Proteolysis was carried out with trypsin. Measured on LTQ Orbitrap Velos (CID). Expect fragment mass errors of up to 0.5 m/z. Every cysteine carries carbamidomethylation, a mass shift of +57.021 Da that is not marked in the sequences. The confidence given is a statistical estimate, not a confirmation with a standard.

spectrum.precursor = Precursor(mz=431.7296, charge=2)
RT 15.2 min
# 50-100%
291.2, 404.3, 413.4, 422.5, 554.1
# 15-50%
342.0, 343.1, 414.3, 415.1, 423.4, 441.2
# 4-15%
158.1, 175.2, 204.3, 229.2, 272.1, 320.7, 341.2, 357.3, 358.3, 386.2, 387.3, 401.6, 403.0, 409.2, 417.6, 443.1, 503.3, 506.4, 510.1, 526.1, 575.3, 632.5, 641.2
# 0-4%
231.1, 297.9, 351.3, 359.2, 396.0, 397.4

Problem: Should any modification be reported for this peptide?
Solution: No, none to report.

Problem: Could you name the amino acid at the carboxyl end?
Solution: Lysine, symbol K.

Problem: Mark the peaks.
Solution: 204.3: y2 | 291.2: y3 | 404.3: y4 | 503.3: y5 | 632.5: y6 | 231.1: b2 | 386.2: y4-H2O | 387.3: y4-NH3 | 342.0: b3-H2O | 441.2: b4-H2O | 422.5: parent-H2O 2+

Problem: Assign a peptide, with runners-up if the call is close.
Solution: ETEVISGK (0.99)

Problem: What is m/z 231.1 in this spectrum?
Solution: Ion: b2. m/z: 231.1. Corresponds to the first 2 residues (ET), charge 1+.

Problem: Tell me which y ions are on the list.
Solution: y2, y3, y4, y5 and y6.